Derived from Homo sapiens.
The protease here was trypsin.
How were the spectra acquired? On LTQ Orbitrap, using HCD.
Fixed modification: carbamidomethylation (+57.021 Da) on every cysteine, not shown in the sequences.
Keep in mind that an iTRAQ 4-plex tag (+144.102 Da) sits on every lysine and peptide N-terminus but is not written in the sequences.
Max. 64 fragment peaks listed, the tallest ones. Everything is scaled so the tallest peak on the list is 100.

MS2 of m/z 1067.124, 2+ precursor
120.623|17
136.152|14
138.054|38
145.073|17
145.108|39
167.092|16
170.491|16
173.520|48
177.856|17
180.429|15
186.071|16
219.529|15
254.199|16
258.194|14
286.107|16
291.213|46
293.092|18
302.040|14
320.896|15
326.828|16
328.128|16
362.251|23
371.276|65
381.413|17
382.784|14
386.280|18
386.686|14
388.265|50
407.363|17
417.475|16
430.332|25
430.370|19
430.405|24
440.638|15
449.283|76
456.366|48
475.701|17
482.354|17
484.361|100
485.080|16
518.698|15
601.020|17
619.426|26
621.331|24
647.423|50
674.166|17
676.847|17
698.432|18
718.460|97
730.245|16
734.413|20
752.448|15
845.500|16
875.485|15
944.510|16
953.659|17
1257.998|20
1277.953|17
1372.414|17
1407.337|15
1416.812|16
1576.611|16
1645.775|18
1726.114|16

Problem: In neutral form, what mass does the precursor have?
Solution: The neutral mass is 2132.233 Da, from (m/z − 1.00728) × 2.

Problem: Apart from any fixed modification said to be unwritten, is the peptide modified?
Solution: Modifications to report: none.

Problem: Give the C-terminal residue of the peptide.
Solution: Lysine (K)

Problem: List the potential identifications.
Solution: LLIYAVLPTGDVIGDSAK
Chance of being right: 99%

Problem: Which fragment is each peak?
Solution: y(1) 291.213, y(2) 362.251, y(3) 449.283, y(5) 621.331, y(6) 734.413, b(1) 258.194, b(2) 371.276, b(3) 484.361, b(4) 647.423, b(5) 718.460, a(3) 456.366, a(4) 619.426, whole tag 145.108

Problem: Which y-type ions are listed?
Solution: y1, y2, y3, y5 and y6.

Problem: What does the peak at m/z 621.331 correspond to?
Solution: You are looking at y(5) at m/z 621.331, which corresponds to the last 5 residues (GDSAK), charge 1+.

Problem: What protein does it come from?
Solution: Alpha-2-macroglobulin (A2M, P01023), residues 540 to 557.